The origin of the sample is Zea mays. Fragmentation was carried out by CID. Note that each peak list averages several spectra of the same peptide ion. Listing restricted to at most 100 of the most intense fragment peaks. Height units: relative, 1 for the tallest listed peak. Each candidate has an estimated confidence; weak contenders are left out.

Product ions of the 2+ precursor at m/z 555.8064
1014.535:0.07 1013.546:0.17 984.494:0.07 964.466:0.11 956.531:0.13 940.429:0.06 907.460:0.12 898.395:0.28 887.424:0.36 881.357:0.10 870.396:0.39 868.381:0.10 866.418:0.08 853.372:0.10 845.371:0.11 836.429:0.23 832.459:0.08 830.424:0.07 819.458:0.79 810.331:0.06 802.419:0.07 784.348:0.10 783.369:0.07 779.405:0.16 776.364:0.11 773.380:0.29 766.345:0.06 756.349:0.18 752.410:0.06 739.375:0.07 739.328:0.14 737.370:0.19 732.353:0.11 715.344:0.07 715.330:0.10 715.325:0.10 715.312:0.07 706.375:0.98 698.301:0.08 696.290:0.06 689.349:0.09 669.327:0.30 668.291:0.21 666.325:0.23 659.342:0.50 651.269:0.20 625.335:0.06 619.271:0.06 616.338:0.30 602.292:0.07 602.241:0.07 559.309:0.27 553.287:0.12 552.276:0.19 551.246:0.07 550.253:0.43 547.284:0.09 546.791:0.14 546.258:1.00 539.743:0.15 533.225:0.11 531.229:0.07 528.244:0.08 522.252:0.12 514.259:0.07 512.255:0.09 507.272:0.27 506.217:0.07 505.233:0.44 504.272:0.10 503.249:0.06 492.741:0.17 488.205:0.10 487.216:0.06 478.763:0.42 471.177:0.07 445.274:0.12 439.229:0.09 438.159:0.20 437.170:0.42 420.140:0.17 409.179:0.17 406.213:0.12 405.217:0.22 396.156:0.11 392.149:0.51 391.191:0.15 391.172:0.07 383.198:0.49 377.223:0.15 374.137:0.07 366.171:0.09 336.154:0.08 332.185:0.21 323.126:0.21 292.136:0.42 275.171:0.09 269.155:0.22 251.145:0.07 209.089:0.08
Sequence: PGHIFNIGAGK, 0.99
Theoretical neutral mass: 1109.5982 Da
Share of listed intensity explained: 33%
Residues the ladder does not order: G10-K11
Fragment ions:
275.17 → y3
292.14 → b3
332.19 → y4
377.22 → a4
405.22 → b4
445.27 → y5
478.76 → y9++
507.27 → y10++
512.26 → int. HIFN
546.79 → prec-H2O++
547.28 → prec-NH3++
552.28 → b5
553.29 → b5 M+1
559.31 → y6
666.33 → b6
689.35 → y7-NH3
706.38 → y7
779.41 → b7
802.42 → y8-NH3
819.46 → y8
836.43 → b8
907.46 → b9
956.53 → y9
1013.55 → y10
1014.54 → y10 M+1